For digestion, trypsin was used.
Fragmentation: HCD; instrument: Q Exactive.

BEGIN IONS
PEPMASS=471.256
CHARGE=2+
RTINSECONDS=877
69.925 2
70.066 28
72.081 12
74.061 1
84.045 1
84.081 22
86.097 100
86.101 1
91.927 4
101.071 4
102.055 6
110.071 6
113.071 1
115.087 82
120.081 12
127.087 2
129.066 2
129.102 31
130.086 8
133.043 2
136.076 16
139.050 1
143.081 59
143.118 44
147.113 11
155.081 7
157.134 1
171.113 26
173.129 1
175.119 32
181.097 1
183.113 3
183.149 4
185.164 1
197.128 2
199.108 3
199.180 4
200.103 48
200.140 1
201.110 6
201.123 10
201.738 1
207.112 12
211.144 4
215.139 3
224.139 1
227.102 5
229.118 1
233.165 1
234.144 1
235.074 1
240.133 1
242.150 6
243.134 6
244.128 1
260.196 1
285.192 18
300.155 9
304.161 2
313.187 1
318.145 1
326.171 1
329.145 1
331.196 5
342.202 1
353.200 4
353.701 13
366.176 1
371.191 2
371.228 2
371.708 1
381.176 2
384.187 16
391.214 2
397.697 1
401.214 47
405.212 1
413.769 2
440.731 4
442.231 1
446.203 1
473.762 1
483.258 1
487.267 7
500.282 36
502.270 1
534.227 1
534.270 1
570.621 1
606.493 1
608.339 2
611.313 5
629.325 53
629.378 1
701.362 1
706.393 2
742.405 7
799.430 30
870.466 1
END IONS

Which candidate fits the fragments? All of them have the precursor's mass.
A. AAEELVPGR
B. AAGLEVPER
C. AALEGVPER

(B)

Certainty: 0.99
Labelled peaks:
mz,ion
175.119,y1
304.161,y2
401.214,y3
500.282,y4
629.325,y5
742.405,y6
371.708,y6^2
799.430,y7
870.466,y8
143.081,b2
200.103,b3
313.187,b4
442.231,b5
384.187,y3-NH3
483.258,y4-NH3
611.313,y5-H2O
391.214,y7-H2O^2
115.087,a2
285.192,a4
101.071,int(AG-CO)
129.066,int(AG)
143.118,int(GL-CO)
171.113,int(GL)
197.128,int(VP)
199.108,int(PE-CO)
201.123,int(EV-CO)
215.139,int(LE-CO)
227.102,int(PE)
229.118,int(EV)
242.150,int(AGL)
243.134,int(LE)
300.155,int(GLE)
326.171,int(EVP)
342.202,int(LEV)
371.191,int(AGLE)
70.066,Imm-P
72.081,Imm-V
84.045,Imm-E-H2O
86.097,Imm-L/I
102.055,Imm-E